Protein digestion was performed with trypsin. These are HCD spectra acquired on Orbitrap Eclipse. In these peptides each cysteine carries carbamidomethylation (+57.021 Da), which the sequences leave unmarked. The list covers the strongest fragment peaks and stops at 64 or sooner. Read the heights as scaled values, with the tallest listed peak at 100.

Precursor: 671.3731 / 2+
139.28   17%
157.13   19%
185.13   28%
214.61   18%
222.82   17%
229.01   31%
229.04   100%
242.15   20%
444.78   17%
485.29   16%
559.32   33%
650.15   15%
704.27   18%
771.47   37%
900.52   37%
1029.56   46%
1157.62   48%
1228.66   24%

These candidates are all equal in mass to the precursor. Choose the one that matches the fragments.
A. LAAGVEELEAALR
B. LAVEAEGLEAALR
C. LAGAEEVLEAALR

Choice C (LAGAEEVLEAALR).

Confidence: very high
Assignments: {"559.32": "y(5)", "771.47": "y(7)", "900.52": "y(8)", "1029.56": "y(9)", "1157.62": "y(11)", "1228.66": "y(12)", "185.13": "b(2)", "242.15": "b(3)", "157.13": "a(2)"}